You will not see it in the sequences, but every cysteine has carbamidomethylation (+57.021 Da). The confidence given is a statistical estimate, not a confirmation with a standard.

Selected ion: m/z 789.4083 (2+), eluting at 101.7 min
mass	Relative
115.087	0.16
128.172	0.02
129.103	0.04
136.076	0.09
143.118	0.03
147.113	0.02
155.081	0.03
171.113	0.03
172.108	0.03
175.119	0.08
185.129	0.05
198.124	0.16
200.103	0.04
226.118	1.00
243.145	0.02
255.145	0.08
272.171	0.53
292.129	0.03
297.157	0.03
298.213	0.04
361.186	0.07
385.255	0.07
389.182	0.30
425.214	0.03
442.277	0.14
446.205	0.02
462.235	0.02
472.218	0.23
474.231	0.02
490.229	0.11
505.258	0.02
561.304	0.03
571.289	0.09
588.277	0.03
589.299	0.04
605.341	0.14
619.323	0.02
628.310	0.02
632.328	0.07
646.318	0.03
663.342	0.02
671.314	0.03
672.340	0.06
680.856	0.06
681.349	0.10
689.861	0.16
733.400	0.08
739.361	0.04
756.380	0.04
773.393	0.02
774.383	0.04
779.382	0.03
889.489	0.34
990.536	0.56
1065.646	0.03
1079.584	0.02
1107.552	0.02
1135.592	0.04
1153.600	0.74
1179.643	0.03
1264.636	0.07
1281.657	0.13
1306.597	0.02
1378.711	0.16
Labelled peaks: 226.118 = int. PQ, 1153.600 = y10, 990.536 = y9, 272.171 = y2, 889.489 = y8, 389.182 = int. PQY, 1378.711 = y12, 689.861 = y12^2, 198.124 = int. PQ-CO, 442.277 = y4, 605.341 = y5, 1281.657 = y11, 490.229 = int. PQYT, 681.349 = y12-NH3^2, 136.076 = imm Y, 175.119 = y1, 255.145 = y2-NH3, 733.400 = y6, 385.255 = y3, 1264.636 = y11-NH3, 632.328 = y11-H2O^2, 680.856 = y12-H2O^2, 200.103 = b2, 1135.592 = y10-H2O, 589.299 = int. PQYTV, 588.277 = b5, 292.129 = int. QY, 172.108 = a2, 171.113 = int. GI, 671.314 = b6-H2O, 143.118 = int. GI-CO, 297.157 = b3, 425.214 = b4, 646.318 = int. PQYTVG, 462.235 = int. QYGI, 773.393 = y7-NH3
Match: [Carbamyl]-GVPQYTVGQYGIPR, probability 0.85 or something unlisted, probability 0.15
Modifications: carbamylation on the N-terminus
Monoisotopic mass: 1576.7998 Da
Precursor error: +1.4 ppm
Cleavages seen: 11 of 13
Order not shown by the fragments: G1-V2, V7-G8

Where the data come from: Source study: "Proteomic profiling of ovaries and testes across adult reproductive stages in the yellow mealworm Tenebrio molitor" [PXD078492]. The sample comes from Tenebrio molitor. Experimental condition: material: ovary; time: 1 days post-eclosion. The digest was prepared with trypsin. Tandem mass spectra were obtained on Q Exactive HF by means of HCD fragmentation.